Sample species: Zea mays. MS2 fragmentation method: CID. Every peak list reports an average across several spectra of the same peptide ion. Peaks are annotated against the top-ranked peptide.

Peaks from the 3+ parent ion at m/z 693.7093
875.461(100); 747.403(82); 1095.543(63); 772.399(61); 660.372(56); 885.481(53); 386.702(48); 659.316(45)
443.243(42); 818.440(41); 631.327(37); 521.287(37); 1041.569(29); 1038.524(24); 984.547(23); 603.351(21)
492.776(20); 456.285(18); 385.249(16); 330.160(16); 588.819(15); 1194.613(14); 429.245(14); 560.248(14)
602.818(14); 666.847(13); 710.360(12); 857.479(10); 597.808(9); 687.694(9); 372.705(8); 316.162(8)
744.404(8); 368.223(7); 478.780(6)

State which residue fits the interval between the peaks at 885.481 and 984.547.
The step is 99.066; valine (V) has residue mass 99.068 and matches it.

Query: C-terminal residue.
R, arginine.

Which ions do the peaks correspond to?
385.249 -> y3 | 456.285 -> y4 | 603.351 -> y5 | 660.372 -> y6 | 747.403 -> y7 | 818.440 -> y8 | 875.461 -> y9 | 1038.524 -> y10 | 1095.543 -> y11 | 1194.613 -> y12 | 597.808 -> y12++ | 560.248 -> b5 | 659.316 -> b6 | 330.160 -> b6++ | 772.399 -> b7 | 386.702 -> b7++ | 885.481 -> b8 | 443.243 -> b8++ | 984.547 -> b9 | 492.776 -> b9++ | 1041.569 -> b10 | 521.287 -> b10++ | 602.818 -> b11++ | 631.327 -> b12++ | 666.847 -> b13++ | 710.360 -> b14++ | 368.223 -> y3-NH3 | 744.404 -> a7 | 857.479 -> a8 | 687.694 -> prec-H2O+++ | 316.162 -> internal-FAP | 429.245 -> internal-FAPI

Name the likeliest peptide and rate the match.
HLDHGVLLVGYGASGFAPIR (99%)

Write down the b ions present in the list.
b5, b6, b7, b8, b9, b10, b11, b12, b13 and b14.

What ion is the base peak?
Ion y9 is the peak at m/z 875.461: the last 9 residues (GASGFAPIR), charge 1+.

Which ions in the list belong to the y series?
y3, y4, y5, y6, y7, y8, y9, y10, y11 and y12.

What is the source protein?
Cysteine proteinase 1 (CCP1, Q10716), residues 300 to 319.